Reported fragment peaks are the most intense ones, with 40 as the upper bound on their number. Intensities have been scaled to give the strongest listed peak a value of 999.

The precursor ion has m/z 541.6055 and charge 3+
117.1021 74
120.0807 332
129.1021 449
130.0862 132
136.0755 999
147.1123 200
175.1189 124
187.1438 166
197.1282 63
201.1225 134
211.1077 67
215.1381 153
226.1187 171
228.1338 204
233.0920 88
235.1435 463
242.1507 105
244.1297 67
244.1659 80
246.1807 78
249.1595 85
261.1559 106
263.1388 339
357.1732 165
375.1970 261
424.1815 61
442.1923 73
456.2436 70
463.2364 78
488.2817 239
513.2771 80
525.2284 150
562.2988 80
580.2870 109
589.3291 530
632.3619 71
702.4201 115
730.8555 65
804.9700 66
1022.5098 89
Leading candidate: VYLSDGNGDITINNK [very strong]
Modifications: none
Precursor mass error: -0.1 ppm
Intensity explained: 66%
Cleavages seen: 7 of 14
Neutral mass: 1621.795 Da
Peak identities: {"y1": 147.11, "y2": 261.16, "y3": 375.20, "y4": 488.28, "y5": 589.33, "y6": 702.42, "b2": 263.14, "y1-H2O": 129.10, "y1-NH3": 130.09, "y2-NH3": 244.13, "a2": 235.14, "IT-CO internal": 187.14, "IT-H2O internal": 197.13, "LS internal": 201.12, "IT internal": 215.14, "IN internal": 228.13, "Y immonium": 136.08}

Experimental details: Sample organism: Maribacter sp. MAR_2009_72. Sample conditions: strain: MAR_2009_72 (DSM 29384); material: cells; medium: HaHa_100V with 0.3 g/L casamino acids; treatment: galactose; dose: 2 g/L; time: harvest at OD600 0.25. Digestion of the proteins employed trypsin. The spectra come from Q Exactive HF, and fragmentation was by HCD.